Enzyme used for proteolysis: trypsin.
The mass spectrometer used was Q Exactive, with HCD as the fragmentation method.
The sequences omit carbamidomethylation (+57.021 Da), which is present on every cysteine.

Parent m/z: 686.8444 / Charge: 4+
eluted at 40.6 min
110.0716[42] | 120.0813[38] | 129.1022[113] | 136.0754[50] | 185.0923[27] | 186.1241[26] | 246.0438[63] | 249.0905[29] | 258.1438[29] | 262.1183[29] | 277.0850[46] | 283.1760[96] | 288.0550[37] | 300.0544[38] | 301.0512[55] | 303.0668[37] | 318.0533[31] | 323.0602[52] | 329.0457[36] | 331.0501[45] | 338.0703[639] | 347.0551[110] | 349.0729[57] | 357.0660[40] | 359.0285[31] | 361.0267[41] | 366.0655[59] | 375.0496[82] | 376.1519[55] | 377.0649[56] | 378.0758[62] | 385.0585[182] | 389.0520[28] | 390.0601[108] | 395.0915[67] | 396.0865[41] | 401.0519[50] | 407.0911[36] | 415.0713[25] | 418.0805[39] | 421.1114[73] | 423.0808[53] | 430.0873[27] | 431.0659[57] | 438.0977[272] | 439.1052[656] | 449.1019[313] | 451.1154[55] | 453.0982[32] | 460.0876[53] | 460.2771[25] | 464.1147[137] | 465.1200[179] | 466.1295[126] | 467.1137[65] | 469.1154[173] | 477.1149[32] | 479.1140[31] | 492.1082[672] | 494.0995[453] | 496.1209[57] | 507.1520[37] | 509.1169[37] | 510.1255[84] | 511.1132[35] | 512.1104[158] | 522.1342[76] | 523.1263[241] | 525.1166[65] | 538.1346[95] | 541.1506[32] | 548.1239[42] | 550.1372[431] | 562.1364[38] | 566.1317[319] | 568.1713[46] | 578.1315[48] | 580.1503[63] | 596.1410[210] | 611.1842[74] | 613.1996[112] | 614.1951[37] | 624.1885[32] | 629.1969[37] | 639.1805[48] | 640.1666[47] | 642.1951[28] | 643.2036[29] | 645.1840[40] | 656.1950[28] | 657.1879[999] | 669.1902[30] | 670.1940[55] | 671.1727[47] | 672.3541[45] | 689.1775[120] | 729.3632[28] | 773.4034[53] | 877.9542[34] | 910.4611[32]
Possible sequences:
#1 M(ox)EVFNAPGKPTVVVDYAHTPDALEK 90%
Modifications: oxidation on M1 | Precursor mass error: -1.5 ppm | Matched intensity: 6% | Bonds covered: 8 of 24 | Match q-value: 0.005 | Stretches of unproven order: M1-E2, F4-K9, P10-V12, V13-A17, P20-D21, A22-K25
Assigned peaks: 110.0716 -> immonium H; 120.0813 -> immonium F; 129.1022 -> y1-H2O; 136.0754 -> immonium Y; 249.0905 -> a2; 258.1438 -> y2-H2O; 277.0850 -> b2; 376.1519 -> b3; 460.2771 -> y4; 672.3541 -> y6; 729.3632 -> y13^2; 773.4034 -> y7; 877.9542 -> y16^2; 910.4611 -> y8